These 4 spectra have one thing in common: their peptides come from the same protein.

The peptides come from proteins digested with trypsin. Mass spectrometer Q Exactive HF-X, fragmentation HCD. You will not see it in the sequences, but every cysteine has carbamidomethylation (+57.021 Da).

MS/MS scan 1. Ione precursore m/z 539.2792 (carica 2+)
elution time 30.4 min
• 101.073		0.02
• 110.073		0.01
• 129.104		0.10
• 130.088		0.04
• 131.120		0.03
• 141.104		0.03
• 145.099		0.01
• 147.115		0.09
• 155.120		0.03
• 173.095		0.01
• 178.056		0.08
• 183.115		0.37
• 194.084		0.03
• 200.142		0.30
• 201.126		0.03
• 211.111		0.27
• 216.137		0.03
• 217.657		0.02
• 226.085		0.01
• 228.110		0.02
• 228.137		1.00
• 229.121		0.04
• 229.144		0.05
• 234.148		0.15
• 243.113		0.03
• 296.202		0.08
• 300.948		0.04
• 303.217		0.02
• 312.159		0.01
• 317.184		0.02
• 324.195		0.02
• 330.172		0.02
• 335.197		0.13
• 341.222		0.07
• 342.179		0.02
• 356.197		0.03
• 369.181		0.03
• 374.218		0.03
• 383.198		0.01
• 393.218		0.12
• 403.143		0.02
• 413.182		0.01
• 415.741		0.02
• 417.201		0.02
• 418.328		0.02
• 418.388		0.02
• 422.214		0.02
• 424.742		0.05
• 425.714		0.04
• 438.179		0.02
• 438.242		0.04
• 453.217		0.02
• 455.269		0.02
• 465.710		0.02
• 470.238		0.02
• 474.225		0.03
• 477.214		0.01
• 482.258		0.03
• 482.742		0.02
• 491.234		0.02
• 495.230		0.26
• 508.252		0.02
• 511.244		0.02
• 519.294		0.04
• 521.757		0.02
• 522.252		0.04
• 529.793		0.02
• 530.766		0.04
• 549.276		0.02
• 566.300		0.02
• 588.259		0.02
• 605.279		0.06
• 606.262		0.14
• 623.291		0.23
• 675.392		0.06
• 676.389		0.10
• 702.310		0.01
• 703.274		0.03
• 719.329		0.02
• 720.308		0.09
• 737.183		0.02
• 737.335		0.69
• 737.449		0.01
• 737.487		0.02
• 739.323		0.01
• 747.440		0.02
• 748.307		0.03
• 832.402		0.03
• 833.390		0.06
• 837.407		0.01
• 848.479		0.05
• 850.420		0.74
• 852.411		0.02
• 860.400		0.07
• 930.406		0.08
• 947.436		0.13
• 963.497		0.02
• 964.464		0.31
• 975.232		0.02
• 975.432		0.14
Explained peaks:
ion	m/z
y1 +K	147.115
y2 +S	234.148
y3 +T	335.197
y4 +C	495.230
y5 +Q	623.291
y6 +N	737.335
y7 +L	850.420
y7²⁺	425.714
y8 +N	964.464
b2 +LN	228.137
b3 +L	341.222
b4 +N	455.269
y1-H2O	129.104
y1-NH3	130.088
y2-H2O	216.137
y3-H2O	317.184
y4-H2O	477.214
y5-H2O	605.279
y5-NH3	606.262
y6-H2O	719.329
y6-NH3	720.308
y7-H2O	832.402
y7-NH3	833.390
y7-NH3²⁺	417.201
y8-NH3	947.436
y8-NH3²⁺	474.225
b2-NH3	211.111
b3-NH3	324.195
b4-NH3	438.242
b5-NH3	566.300
a2	200.142
prec-NH3²⁺	530.766
int. NQ	243.113
int. NLN	342.179
int. LNQ	356.197
int. NQC	403.143
imm Q	101.073
Interpretation: LNLNQCTSK (99%)

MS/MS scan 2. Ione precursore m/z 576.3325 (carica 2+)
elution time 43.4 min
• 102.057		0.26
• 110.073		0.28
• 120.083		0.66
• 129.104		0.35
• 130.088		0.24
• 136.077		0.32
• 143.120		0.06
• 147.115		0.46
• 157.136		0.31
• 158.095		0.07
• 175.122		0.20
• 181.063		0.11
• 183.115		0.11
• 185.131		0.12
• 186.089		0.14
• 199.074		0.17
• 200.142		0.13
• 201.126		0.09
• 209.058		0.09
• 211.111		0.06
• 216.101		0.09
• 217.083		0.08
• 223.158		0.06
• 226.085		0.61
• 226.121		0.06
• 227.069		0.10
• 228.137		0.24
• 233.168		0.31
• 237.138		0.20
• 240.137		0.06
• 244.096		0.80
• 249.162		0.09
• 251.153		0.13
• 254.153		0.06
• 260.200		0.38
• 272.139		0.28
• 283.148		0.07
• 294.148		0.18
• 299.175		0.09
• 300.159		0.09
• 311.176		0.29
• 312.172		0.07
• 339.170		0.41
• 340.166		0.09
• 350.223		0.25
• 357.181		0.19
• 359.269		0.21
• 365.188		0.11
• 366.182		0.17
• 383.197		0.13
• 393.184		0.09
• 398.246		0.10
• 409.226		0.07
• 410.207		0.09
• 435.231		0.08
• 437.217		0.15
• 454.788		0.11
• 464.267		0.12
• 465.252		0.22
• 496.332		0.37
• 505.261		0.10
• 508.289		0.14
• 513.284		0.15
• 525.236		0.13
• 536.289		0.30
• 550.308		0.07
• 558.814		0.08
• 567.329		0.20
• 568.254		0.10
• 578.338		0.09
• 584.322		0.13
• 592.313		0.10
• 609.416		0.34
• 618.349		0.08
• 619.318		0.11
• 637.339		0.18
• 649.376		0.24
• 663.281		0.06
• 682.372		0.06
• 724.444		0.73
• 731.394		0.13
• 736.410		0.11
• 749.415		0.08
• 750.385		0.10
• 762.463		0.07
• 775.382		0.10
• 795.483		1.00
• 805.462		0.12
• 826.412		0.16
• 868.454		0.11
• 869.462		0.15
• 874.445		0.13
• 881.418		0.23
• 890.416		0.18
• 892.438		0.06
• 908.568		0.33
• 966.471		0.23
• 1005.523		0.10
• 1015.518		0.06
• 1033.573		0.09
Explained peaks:
ion	m/z
y1 +K	147.115
y2 +L	260.200
y3 +V	359.269
y4 +H	496.332
y5 +I	609.416
y6 +D	724.444
y7 +A	795.483
y7²⁺	398.246
y8 +L	908.568
y8²⁺	454.788
b2 +EN	244.096
b3 +L	357.181
y1-H2O	129.104
y1-NH3	130.088
b2-H2O	226.085
b2-NH3	227.069
b3-H2O	339.170
b4-H2O	410.207
b5-H2O	525.236
b7-H2O	775.382
b8-H2O	874.445
a1	102.057
a2	216.101
prec-H2O²⁺	567.329
int. LA-CO	157.136
int. LA	185.131
int. IH-CO	223.158
int. HV	237.138
int. IH	251.153
int. LAD	300.159
int. IHV	350.223
int. DIH	366.182
int. ADIH	437.217
int. DIHV	465.252
imm H	110.073
Interpretation: ENLADIHVLK (99%)
Further peaks fit a co-eluting peptide: INAENPAFHFAPSPGR/3 at m/z 575.63, with y1 175.122, b2 228.137, b3 299.175, y5 513.284, y6 584.322, y7 731.394, y8 868.454, y9 1015.518

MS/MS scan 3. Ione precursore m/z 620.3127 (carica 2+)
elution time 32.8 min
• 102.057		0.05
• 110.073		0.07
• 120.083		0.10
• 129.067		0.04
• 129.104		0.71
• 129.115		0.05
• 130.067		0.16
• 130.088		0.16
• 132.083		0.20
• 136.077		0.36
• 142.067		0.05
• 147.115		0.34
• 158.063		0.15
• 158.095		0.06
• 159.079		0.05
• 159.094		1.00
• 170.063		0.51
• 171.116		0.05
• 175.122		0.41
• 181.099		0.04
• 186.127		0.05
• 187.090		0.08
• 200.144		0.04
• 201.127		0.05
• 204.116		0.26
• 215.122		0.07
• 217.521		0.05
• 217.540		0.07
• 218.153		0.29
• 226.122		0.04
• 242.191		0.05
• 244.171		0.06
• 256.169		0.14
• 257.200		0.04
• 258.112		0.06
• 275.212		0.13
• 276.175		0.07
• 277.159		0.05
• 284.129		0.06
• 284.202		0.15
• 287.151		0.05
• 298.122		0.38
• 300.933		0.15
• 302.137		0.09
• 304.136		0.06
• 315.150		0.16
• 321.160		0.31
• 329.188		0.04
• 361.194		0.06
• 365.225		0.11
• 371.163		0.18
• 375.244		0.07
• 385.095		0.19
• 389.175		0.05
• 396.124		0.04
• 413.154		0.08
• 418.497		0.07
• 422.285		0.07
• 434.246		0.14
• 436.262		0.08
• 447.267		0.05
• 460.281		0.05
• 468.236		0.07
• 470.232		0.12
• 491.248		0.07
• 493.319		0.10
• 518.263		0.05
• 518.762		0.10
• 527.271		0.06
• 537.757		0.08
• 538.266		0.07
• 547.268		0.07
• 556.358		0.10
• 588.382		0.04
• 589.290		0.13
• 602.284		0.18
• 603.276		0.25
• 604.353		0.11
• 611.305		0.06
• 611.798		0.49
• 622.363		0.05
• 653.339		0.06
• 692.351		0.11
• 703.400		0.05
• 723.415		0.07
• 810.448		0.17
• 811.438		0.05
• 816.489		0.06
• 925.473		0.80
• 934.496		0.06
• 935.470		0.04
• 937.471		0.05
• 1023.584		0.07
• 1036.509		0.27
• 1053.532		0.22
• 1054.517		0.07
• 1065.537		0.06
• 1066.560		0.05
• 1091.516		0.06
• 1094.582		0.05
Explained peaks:
ion	m/z
y1 +K	147.115
y2 +K	275.212
y3 +F	422.285
y4 +A	493.319
y5 +E	622.363
y6 +T	723.415
y7 +S	810.448
y8 +D	925.473
y9 +Q	1053.532
y9²⁺	527.271
b2 +WQ	315.150
y1-H2O	129.104
y1-NH3	130.088
y2-H2O	257.200
y5-H2O	604.353
y9-NH3	1036.509
y9-H2O²⁺	518.263
y9-NH3²⁺	518.762
b2-NH3	298.122
b3-NH3	413.154
a2	287.151
prec-H2O²⁺	611.305
prec-NH3²⁺	611.798
int. TEA-H2O	284.129
int. TEA	302.137
int. STEA	389.175
imm E	102.057
imm F	120.083
imm W	159.094
Interpretation: WQDSTEAFKK (99%)

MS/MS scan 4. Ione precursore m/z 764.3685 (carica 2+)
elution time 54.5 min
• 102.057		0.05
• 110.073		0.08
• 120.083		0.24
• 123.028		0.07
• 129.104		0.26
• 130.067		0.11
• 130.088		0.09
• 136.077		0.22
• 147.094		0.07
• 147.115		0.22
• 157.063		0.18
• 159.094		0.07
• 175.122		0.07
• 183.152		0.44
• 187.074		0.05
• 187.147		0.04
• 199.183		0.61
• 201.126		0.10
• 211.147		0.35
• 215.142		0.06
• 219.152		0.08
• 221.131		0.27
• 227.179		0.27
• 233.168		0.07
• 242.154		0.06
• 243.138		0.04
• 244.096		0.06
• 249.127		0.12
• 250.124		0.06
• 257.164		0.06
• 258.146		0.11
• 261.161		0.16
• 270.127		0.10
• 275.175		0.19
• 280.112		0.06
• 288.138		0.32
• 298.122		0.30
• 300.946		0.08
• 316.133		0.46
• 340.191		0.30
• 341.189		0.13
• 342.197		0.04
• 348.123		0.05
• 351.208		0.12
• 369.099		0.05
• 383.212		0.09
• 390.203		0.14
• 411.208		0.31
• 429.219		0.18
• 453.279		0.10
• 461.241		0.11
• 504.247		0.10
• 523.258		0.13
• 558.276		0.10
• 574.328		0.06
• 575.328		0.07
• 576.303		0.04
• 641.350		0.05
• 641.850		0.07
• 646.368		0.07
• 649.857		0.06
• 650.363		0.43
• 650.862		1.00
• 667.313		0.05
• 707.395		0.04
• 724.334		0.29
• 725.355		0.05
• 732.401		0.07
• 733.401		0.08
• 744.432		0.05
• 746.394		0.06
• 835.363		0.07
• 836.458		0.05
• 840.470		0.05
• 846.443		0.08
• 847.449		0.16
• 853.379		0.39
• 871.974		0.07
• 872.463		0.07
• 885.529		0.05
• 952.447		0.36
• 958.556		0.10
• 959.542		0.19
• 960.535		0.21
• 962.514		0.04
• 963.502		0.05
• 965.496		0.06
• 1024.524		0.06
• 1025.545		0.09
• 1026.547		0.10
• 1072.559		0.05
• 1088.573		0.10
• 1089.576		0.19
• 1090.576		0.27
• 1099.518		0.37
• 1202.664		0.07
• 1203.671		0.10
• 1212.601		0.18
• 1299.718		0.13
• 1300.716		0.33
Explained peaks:
ion	m/z
y1 +K	147.115
y2 +N	261.161
y3 +E	390.203
y4 +N	504.247
y5 +Y	667.313
y6 +G	724.334
y7 +E	853.379
y8 +V	952.447
y9 +F	1099.518
y10 +L	1212.601
b2 +EW	316.133
b3 +L	429.219
y1-H2O	129.104
y1-NH3	130.088
y7-H2O	835.363
b2-H2O	298.122
b3-H2O	411.208
b4-H2O	558.276
a1	102.057
a2	288.138
imm F	120.083
imm Y	136.077
imm W	159.094
Interpretation: EWLFVEGYNENK (99%)
Further peaks fit a co-eluting peptide: IIPLELNSALADQK/2 at m/z 762.95, with b2 227.179, y2 275.175, y4 461.241, y5 574.328, y7 732.401, y8 846.443, y10 1088.573

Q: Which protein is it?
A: Amidohydrolase (RAK27_16275, A0AAW9K6H0, Carnobacterium maltaromaticum).

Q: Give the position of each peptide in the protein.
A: LNLNQCTSK (77-85), EWLFVEGYNENK (103-114), WQDSTEAFKK (115-124), ENLADIHVLK (510-519).

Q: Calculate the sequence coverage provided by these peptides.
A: Coverage by residue: 41 of 529 (8%).